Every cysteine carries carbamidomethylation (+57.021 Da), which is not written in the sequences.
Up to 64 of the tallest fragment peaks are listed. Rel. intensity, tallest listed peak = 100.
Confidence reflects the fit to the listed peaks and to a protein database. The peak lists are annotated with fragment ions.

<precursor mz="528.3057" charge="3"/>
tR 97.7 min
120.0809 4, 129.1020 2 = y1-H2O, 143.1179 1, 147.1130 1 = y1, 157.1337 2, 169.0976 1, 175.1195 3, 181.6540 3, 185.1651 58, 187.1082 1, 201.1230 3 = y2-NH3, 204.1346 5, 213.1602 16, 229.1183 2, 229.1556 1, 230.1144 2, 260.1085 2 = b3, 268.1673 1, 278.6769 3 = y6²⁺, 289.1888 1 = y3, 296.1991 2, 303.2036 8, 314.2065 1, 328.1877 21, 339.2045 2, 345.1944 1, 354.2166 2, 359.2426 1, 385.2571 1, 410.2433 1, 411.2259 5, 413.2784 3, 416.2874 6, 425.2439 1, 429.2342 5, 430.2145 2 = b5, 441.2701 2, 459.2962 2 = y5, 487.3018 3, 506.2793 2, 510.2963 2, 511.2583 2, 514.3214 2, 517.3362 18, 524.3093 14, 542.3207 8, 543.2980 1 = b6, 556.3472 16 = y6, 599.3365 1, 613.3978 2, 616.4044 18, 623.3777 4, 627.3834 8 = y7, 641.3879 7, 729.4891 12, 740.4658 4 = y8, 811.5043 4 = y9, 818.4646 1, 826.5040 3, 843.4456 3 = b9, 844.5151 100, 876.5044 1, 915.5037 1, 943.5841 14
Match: AGMIGITQALAPGLAAK [0.90]
Mods: none
Elemental formula: C70H123N19O20S
Calculated mass: 1581.8912 Da
Explained intensity: 13%
Cleavages seen: 10 of 16
Likely co-fragmented peptide: LVDLVTLVGK (2+, m/z 528.84): y2 204.1346, b2 213.1602, y3 303.2036, b3 328.1877, y4 416.2874, b4 441.2701, y5 517.3362, y6 616.4044, b6 641.3879, y7 729.4891, y8 844.5151, y9 943.5841

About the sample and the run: Material from Mycobacterium tuberculosis H37Rv was analysed. The protein sample was treated with trypsin for digestion. MS used: Orbitrap Eclipse.